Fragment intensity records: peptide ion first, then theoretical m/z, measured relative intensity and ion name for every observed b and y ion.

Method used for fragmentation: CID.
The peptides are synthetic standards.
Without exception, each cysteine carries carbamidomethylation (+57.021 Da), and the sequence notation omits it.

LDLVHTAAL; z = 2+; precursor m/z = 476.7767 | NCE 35
203.1390/0.250 [y2]  229.1183/0.300 [b2]  274.1761/0.010 [y3]  342.2024/0.120 [b3]  362.7213/0.110 [y7++]
375.2238/0.100 [y4]  411.2294/0.640 [b8++]  420.2347/0.040 [y8++]  441.2708/0.080 [b4]  512.2827/0.230 [y5]
578.3297/0.140 [b5]  611.3511/0.260 [y6]  679.3774/0.040 [b6]  724.4352/0.630 [y7]  750.4145/0.400 [b7]
821.4516/1.000 [b8]  839.4622/0.130 [y8]

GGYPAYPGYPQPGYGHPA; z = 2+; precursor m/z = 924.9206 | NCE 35
381.1881/0.010 [y4]  446.2034/0.060 [b5]  543.7538/0.010 [y10++]  544.2514/0.010 [y5]  609.2667/0.390 [b6]
620.7909/0.030 [y12++]  698.3256/0.250 [y7]  702.3226/0.090 [y13++]  706.3195/0.020 [b7]  737.8411/0.130 [y14++]
763.3409/0.030 [b8]  786.3675/0.510 [y15++]  831.8704/0.020 [b16++]  867.8992/0.110 [y16++]  880.3968/0.030 [b17++]
1086.5004/0.030 [y10]  1143.5217/0.030 [y11]  1151.5156/0.090 [b11]  1240.5746/1.000 [y12]  1403.6378/0.040 [y13]
1468.6532/0.020 [b14]  1662.7335/0.010 [b16]

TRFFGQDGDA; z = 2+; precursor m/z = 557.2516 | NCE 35
205.0819/0.020 [y2]  258.1561/0.110 [b2]  262.1034/0.030 [y3]  369.1901/0.030 [b6++]  377.1303/0.130 [y4]
405.2245/0.060 [b3]  426.7036/0.070 [b7++]  455.2143/0.070 [b8++]  505.1889/0.150 [y5]  512.7278/1.000 [b9++]
552.2929/0.120 [b4]  609.3143/0.040 [b5]  709.2787/0.050 [y7]  737.3729/0.210 [b6]  852.3999/0.100 [b7]
856.3472/0.150 [y8]  909.4213/0.050 [b8]